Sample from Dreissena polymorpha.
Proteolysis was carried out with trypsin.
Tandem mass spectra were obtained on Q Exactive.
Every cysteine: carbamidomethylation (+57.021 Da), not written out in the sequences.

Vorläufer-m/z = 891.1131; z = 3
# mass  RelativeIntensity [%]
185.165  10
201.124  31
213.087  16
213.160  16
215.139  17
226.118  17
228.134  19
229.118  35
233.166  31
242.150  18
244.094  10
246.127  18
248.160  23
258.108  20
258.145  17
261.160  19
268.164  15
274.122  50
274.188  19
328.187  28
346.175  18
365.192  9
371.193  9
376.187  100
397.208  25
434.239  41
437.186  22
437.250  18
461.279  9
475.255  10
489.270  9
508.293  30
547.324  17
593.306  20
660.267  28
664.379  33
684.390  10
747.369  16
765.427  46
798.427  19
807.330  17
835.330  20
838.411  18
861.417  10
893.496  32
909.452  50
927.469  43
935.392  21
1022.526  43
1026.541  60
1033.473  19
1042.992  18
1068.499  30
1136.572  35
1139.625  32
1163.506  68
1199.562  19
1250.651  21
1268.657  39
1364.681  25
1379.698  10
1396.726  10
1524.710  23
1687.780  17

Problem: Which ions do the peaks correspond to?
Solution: 228.13 [internal GVA], 233.17 [a2], 258.15 [internal TGV], 261.16 [b2], 268.16 [internal PGL], 274.19 [y2], 328.19 [internal DLV], 376.19 [b3], 397.21 [internal PGLE], 437.25 [y3], 461.28 [a4], 475.26 [internal FDLV], 489.27 [b4], 508.29 [y4], 664.38 [y6], 765.43 [y7], 1022.53 [y9], 1136.57 [y10], 1364.68 [y12], 1524.71 [y13], 1687.78 [y14]

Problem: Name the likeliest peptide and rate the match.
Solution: LFDLVPGLEYCDLNEQTGVAYVR
Certainty: 0.90

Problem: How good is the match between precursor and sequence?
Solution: Using the theoretical m/z of 891.1073, one obtains an error of +6.6 ppm.

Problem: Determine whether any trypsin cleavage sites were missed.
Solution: No, none.

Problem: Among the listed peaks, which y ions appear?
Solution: y2, y3, y4, y6, y7, y9, y10, y12, y13 and y14.

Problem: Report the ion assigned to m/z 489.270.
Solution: It is b4 at m/z 489.270: the first 4 residues (LFDL), charge 1+.